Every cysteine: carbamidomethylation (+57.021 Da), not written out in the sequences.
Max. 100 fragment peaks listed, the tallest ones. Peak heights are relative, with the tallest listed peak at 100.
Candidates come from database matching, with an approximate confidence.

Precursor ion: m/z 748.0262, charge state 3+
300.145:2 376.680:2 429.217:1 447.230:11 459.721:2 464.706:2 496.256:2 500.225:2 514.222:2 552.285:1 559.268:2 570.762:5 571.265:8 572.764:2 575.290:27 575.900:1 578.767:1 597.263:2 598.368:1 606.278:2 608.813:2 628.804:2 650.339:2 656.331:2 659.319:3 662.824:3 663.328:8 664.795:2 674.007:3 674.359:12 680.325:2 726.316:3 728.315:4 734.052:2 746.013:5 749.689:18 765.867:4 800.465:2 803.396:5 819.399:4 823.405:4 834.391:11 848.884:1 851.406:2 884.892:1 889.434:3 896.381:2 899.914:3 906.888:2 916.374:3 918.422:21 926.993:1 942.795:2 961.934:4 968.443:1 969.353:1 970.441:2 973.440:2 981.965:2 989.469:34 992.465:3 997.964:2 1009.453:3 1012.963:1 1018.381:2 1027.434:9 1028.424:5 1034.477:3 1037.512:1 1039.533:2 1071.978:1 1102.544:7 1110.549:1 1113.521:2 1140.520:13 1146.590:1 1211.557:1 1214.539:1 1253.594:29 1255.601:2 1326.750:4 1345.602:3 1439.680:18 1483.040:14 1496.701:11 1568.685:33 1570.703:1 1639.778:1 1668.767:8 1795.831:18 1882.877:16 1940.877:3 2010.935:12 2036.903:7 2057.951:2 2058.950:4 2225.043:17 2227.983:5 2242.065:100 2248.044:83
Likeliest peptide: ALCDEHGIMLIADEVQSGAGR
P(correct): 99%
Other possibilities: none close
Monoisotopic mass: 2241.0518 Da; Cleavages seen: 14 of 20; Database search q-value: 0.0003; Organism: Escherichia coli; Residues whose order the peaks leave open: A1-L2, C3-I8
Peak annotations:
y5 447.230
y6 575.290
y7 674.359
y8 803.396
y9 918.422
y9++ 459.721
y10 989.469
y11 1102.544
y19 2057.951
b8 896.381
b9 1027.434
b9++ 514.222
b10 1140.520
b10++ 570.762
b11 1253.594
b12++ 662.824
b13 1439.680
b14 1568.685
b15++ 834.391
b16 1795.831
b17 1882.877
b18++ 970.441
b19 2010.935
b20++ 1034.477
y5-H2O 429.217
b18-NH3++ 961.934
prec 2242.065
y19 13C 2058.950

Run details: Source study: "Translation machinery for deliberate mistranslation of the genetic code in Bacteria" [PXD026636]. The sample was prepared from Escherichia coli. Affinity-purified GFP-mCherry from E. coli; reduction, alkylation, trypsin and chymotrypsin digestion; nanoElute nanoLC on 15 cm C18 column, 21 min gradient; timsTOF Pro with trapped ion mobility. The sample: material: affinity-purified GFP-mCherry reporter protein; extract: trypsin and chymotrypsin digest. Enzyme used for proteolysis: trypsin. Spectra from timsTOF Pro.